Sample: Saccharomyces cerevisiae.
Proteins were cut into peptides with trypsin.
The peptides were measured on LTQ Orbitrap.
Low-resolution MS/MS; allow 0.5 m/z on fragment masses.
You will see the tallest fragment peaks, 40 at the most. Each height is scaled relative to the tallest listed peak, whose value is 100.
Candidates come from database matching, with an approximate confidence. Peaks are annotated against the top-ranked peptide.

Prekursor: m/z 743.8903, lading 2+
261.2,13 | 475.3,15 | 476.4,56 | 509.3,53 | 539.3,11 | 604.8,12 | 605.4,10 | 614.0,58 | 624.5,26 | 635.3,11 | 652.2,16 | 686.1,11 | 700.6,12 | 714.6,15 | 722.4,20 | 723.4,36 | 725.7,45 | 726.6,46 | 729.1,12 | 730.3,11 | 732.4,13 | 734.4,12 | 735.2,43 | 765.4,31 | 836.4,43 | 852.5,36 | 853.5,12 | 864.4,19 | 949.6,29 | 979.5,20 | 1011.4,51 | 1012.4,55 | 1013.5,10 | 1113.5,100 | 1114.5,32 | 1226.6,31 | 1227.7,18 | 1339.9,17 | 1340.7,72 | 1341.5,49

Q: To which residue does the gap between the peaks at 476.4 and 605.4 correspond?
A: The spacing comes out at 129.0. That corresponds to glutamate (E), residue mass 129.0.

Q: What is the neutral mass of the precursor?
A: It is 1485.766 Da, since (m/z − 1.00728) × 2 gives that value.

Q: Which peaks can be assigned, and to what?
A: 476.4 (y4) | 605.4 (y5) | 765.4 (y6) | 852.5 (y7) | 1012.4 (y8) | 1113.5 (y9) | 1226.6 (y10) | 614.0 (y10++) | 261.2 (b2) | 475.3 (b4) | 635.3 (b5) | 722.4 (b6) | 1011.4 (b8) | 604.8 (y10-H2O++) | 864.4 (b7-H2O) | 735.2 (parent-H2O++) | 853.5 (y7 13C) | 1013.5 (y8 13C) | 1114.5 (y9 13C) | 1227.7 (y10 13C)

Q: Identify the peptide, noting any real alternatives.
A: IFITC(cam)SC(cam)EPLIK(+6)
ID confidence: 99%

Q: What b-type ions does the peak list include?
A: b2, b4, b5, b6 and b8.

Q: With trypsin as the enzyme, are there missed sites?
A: There are none.

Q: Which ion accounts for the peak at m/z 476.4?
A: That's y4 at m/z 476.4, in other words the last 4 residues (PLIK), charge 1+.

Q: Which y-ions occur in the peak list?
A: y4, y5, y6, y7, y8, y9 and y10.